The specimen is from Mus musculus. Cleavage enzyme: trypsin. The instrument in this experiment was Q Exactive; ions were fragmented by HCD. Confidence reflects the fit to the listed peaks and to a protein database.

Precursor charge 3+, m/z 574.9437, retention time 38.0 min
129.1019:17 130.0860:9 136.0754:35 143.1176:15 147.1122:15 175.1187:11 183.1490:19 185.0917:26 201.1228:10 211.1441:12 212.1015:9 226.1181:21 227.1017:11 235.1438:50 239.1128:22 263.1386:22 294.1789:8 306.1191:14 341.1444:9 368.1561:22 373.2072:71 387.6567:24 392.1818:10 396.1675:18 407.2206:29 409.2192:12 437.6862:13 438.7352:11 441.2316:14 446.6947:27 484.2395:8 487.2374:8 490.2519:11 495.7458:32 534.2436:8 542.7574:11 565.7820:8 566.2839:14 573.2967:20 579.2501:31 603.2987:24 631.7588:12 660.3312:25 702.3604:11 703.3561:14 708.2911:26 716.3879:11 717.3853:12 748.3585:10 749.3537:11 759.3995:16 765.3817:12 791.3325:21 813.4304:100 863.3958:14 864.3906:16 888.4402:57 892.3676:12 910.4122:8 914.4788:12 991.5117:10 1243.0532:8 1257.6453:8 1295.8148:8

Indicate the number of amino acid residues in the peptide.
15 residues in total.

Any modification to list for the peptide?
None to report.

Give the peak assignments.
129.1019: y1-H2O, 130.0860: y1-NH3, 147.1122: y1, 239.1128: b2, 341.1444: int(EPN), 368.1561: b3, 373.2072: y3, 396.1675: b7-H2O 2+, 407.2206: y7 2+, 441.2316: int(PLTE), 446.6947: b8-H2O 2+, 484.2395: y4-H2O, 579.2501: b5, 603.2987: y5, 708.2911: b6, 791.3325: b7-H2O, 813.4304: y7, 892.3676: b8-H2O, 914.4788: y8

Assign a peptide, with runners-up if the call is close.
1. HTEPNETTPLTEPEK: 0.99

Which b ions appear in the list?
b2, b3, b5 and b6.